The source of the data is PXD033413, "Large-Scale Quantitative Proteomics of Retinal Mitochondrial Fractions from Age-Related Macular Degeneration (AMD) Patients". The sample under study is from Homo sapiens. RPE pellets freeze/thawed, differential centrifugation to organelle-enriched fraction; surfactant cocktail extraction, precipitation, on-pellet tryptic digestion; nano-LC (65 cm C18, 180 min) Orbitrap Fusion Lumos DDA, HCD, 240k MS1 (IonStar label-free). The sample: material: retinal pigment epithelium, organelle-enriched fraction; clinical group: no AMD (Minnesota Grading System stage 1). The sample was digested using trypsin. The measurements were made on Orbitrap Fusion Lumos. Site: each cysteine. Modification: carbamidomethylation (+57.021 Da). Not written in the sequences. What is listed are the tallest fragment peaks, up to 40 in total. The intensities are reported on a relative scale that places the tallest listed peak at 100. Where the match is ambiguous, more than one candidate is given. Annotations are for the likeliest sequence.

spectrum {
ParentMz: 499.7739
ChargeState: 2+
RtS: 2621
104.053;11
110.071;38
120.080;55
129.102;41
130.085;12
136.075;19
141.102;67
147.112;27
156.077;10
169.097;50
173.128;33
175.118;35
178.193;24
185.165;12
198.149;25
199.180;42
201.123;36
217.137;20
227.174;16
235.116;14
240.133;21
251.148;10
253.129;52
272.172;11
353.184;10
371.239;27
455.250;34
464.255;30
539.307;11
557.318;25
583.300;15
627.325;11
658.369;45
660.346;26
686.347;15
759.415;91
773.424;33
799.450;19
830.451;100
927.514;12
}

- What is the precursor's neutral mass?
  (m/z − 1.00728) × 2 = 997.533 Da.

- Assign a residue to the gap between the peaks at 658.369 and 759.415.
  They sit 101.046 apart, and that matches threonine (T) (residue mass 101.048).

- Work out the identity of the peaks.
  y1 +R	175.118
y3 +PV	371.239
y4 +W	557.318
y5 +T	658.369
y6 +T	759.415
y7 +A	830.451
y8^2+ +P	464.255
b2 +AP	169.097
b3 +A	240.133
y4-18	539.307
y8-18^2+	455.250
a2	141.102

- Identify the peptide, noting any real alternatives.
  APATTWPVR (0.99)

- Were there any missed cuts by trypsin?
  There are none.

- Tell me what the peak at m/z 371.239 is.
  At m/z 371.239 the ion is y3, which denotes the last 3 residues (PVR), charge 1+.